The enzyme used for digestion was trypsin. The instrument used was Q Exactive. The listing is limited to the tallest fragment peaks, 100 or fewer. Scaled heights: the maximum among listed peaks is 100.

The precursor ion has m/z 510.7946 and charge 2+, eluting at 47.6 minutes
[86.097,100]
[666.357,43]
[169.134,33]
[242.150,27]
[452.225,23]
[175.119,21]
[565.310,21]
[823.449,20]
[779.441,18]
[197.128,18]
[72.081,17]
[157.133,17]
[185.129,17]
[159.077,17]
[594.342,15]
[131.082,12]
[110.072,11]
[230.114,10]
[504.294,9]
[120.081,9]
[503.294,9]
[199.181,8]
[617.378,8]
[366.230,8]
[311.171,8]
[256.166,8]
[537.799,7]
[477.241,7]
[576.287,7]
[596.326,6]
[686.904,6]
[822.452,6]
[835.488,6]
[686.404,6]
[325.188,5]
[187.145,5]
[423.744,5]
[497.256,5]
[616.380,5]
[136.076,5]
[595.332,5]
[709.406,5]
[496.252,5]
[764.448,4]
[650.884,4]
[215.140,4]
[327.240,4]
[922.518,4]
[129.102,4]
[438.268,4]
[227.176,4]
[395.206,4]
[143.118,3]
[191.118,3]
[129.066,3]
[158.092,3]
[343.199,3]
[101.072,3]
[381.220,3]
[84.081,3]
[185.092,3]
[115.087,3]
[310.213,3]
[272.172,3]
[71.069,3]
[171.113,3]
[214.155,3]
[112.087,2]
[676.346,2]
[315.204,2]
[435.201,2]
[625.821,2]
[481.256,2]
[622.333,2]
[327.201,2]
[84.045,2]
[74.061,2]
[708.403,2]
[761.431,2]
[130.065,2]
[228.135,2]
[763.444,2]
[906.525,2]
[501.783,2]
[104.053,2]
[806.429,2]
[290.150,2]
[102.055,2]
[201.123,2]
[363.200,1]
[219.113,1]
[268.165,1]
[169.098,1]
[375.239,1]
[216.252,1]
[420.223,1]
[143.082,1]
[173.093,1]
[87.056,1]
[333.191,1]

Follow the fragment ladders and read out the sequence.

The precursor sits at m/z 510.7946 with charge 2+, so the neutral mass is 1019.575 Da.

y series | from C-terminus | start H2O + H+ (19.018):
y1 175.119: +156.101 = R
y3 395.206: +220.087 = tentatively G + Y, order unknown
y4 452.225: +57.019 = G
y5 565.310: +113.085 = L/I
y6 666.357: +101.047 = T
y7 779.441: +113.084 = L/I
What is left from the last y ion to MH+: 241.14 = tentatively L/I + Q, order unknown

b series, reading in from the N-terminus, initial value a proton (1.007):
b? 129.066: +128.059 = tentatively Q, or A + G, order unknown
b? 242.150: +113.084 = L/I

These steps get as far as [128.059 Da]LLTLG[220.087 Da]R, leaving the gaps open. Mass does not tell L from I, so L stands for either.

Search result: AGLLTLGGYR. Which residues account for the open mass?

128.059: AG, 128.059 by calculation
220.087: GY, 220.085 by calculation
Whole peptide: calculated 1019.576 Da, measured 1019.575.

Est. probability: 0.99
Peak annotations:
- y1, 175.12
- y3, 395.21
- y4, 452.23
- y5, 565.31
- y6, 666.36
- y7, 779.44
- b2, 129.07
- b3, 242.15
- y1-NH3, 158.09
- y4-NH3, 435.20
- y7-H2O, 761.43
- y7-H2O^2, 381.22
- b5-H2O, 438.27
- a2, 101.07
- a3, 214.16
- LGG internal, 228.14
- T immonium, 74.06
- L/I immonium, 86.10
- R-NH3 immonium, 112.09
- Y immonium, 136.08